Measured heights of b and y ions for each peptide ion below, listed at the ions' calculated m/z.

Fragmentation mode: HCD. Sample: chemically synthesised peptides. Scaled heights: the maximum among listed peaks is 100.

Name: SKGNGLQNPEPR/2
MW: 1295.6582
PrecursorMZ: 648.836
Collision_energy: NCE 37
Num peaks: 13
175.119 24 y1
216.134 26 b2
272.172 81 y2
444.220 14 b5
498.267 41 y4
605.320 14 y11++
612.310 30 y5
740.369 35 y6
853.453 11 y7
910.474 39 y8
1024.517 22 y9
1025.501 14 b10
1081.538 100 y10

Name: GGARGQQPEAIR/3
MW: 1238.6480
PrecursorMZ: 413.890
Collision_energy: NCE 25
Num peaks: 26
115.050 5 b2
171.598 1 b4++
175.119 6 y1
180.124 1 y3++
186.087 3 b3
200.109 1 b5++
244.645 1 y4++
264.138 21 b6++
288.203 5 y2
293.171 50 y5++
328.167 11 b7++
342.188 5 b4
359.240 28 y3
376.694 2 b8++
399.210 2 b5
441.215 1 b9++
476.733 1 b10++
488.283 18 y4
527.268 31 b6
527.791 1 y9++
533.275 1 b11++
563.310 4 y10++
585.336 100 y5
591.821 1 y11++
655.327 25 b7
713.394 2 y6

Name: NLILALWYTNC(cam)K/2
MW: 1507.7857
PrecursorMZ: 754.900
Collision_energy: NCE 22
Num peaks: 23
147.113 4 y1
228.134 49 b2
307.143 9 y2
341.218 96 b3
421.186 33 y3
454.302 33 b4
522.234 33 y4
525.340 46 b5
584.795 2 y9++
638.424 39 b6
641.337 18 y10++
685.297 52 y5
697.879 2 y11++
824.503 20 b7
871.377 88 y6
984.461 57 y7
987.566 12 b8
1055.498 72 y8
1088.614 12 b9
1168.582 100 y9
1202.657 1 b10
1281.666 36 y10
1362.688 2 b11

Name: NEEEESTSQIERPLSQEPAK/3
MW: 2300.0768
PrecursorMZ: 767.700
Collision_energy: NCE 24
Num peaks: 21
147.113 3 y1
244.093 45 b2
315.203 7 y3
373.135 24 b3
502.178 12 b4
513.291 5 y9++
577.812 7 y10++
631.221 5 b5
634.354 10 y11++
659.336 3 y6
698.383 7 y12++
716.813 2 b12++
718.253 2 b6
741.899 23 y13++
792.423 23 y14++
835.939 64 y15++
869.473 6 y8
900.460 58 y16++
964.982 67 y17++
1029.503 100 y18++
1094.024 3 y19++

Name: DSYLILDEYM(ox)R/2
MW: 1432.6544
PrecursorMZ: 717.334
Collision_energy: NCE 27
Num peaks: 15
175.119 5 y1
203.066 3 b2
322.154 4 y2
366.130 59 b3
478.231 1 y7++
479.214 58 b4
485.218 9 y3
592.298 17 b5
614.260 18 y4
705.382 2 b6
729.287 50 y5
842.371 100 y6
955.455 69 y7
1068.539 20 y8
1231.603 1 y9

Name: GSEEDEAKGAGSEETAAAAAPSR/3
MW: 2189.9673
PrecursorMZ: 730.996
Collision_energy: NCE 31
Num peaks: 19
145.061 6 b2
175.119 17 y1
274.103 5 b3
359.204 37 y3
403.146 7 b4
430.241 45 y4
501.278 81 y5
572.315 89 y6
624.255 10 b13++
643.352 100 y7
688.776 5 b14++
714.389 44 y8
737.368 9 y16++
739.300 11 b15++
774.818 7 b16++
815.437 29 y9
944.480 7 y10
974.406 21 b10
1247.502 8 b13

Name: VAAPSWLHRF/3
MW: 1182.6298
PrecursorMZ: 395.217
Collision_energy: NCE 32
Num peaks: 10
166.086 24 y1
171.113 42 b2
322.187 22 y2
379.708 18 y5++
459.246 51 y3
471.751 42 y7++
572.330 67 y4
758.410 54 y5
845.442 100 y6
942.494 32 y7

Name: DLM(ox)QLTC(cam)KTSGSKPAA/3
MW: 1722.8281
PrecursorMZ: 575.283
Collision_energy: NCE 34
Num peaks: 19
161.092 14 y2
229.118 31 b2
258.145 100 y3
309.166 3 y7++
376.154 19 b3
386.240 9 y4
423.738 7 y9++
473.272 2 y5
503.753 16 y10++
530.293 28 y6
554.277 31 y11++
610.819 17 y12++
617.325 33 y7
674.848 14 y13++
718.373 23 y8
748.366 14 y14++
846.468 7 y9
1006.499 5 y10
1107.546 4 y11

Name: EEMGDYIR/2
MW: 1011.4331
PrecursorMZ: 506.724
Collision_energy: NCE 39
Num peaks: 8
175.119 53 y1
259.092 13 b2
288.203 16 y2
451.266 83 y3
566.293 18 y4
623.315 100 y5
754.355 48 y6
883.398 3 y7

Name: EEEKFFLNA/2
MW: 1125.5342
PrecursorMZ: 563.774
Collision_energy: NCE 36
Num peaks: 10
204.098 100 y2
259.092 29 b2
317.182 9 y3
388.135 12 b3
516.230 22 b4
663.298 42 b5
739.414 11 y6
810.367 39 b6
868.456 9 y7
923.451 11 b7

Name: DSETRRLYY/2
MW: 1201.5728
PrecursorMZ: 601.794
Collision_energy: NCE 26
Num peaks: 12
182.081 10 y1
203.066 2 b2
332.109 1 b3
345.145 7 y2
373.183 6 b6++
429.725 3 b7++
436.243 24 y6++
500.764 2 y7++
511.257 11 b8++
544.280 100 y8++
589.258 2 b5
614.330 2 y4

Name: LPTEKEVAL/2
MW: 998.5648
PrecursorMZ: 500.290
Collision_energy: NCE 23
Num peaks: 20
132.102 11 y1
203.139 11 y2
211.144 10 b2
285.168 1 b5++
302.207 1 y3
312.192 1 b3
395.221 4 y7++
399.224 2 b7++
431.250 1 y4
434.742 21 b8++
441.234 1 b4
443.748 100 y8++
559.345 2 y5
569.329 1 b5
688.388 2 y6
698.372 1 b6
789.435 14 y7
797.440 7 b7
868.477 8 b8
886.488 8 y8

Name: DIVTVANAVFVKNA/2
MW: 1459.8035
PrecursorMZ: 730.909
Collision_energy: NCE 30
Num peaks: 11
204.098 21 y2
229.118 100 b2
328.187 34 b3
332.193 69 y3
429.234 35 b4
578.330 40 y5
784.420 27 b8
883.488 26 b9
933.515 28 y9
1032.584 41 y10
1133.631 39 y11